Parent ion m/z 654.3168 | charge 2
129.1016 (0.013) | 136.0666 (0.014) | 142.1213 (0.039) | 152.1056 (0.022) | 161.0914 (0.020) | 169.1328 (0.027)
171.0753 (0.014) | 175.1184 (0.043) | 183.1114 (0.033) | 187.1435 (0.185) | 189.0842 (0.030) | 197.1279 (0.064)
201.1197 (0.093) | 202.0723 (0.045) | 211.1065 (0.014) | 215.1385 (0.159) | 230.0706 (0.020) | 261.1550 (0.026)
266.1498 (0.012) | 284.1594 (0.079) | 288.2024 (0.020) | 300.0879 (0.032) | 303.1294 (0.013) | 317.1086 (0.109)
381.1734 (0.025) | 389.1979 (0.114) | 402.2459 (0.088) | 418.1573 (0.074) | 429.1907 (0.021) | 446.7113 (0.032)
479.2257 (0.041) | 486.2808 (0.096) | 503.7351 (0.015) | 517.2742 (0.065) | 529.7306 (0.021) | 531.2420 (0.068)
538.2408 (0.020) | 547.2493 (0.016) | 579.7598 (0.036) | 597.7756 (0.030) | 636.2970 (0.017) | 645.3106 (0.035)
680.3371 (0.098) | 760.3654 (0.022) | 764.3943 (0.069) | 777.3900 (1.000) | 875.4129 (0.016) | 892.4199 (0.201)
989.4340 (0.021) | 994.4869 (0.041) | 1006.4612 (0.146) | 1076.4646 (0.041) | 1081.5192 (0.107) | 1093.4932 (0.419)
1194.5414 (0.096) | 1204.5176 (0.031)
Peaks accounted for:
ion	m/z
y1 +R	175.1184
y2 +I	288.2024
y3 +N	402.2459
y4 +D	517.2742
y5 +Y	680.3371
y6 +P	777.3900
y6++	389.1979
y7 +D	892.4199
y7++	446.7113
y8 +N	1006.4612
y8++	503.7351
y9 +S	1093.4932
y9++	547.2493
y10 +T	1194.5414
y10++	597.7756
b2 +LT	215.1385
b5 +SND	531.2420
y6-NH3	760.3654
y8-NH3	989.4340
y9-NH3	1076.4646
y9-H2O++	538.2408
b2-H2O	197.1279
b3-H2O	284.1594
a2	187.1435
p-H2O++	645.3106
internal TSN	303.1294
internal SND	317.1086
internal TSND	418.1573
First choice: LTSNDPYDNIR
Confidence: very strong, 99%
Not ruled out: -
Modified residues: none; Calculated mass: 1306.6153 Da; Cleavages seen: 10 of 10; Measured neutral mass: 1306.619 Da; Order not shown by the fragments: none

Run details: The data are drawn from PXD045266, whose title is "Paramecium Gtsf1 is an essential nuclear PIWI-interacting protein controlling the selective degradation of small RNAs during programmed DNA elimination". The sample material stems from Paramecium triaurelia. Sample details: strain: 51; material: whole cells; time: about 1.5 h before onset of autogamy; extract: anti-FLAG immunoprecipitation. Cleavage enzyme: trypsin. Acquisition instrument: LTQ Orbitrap Elite.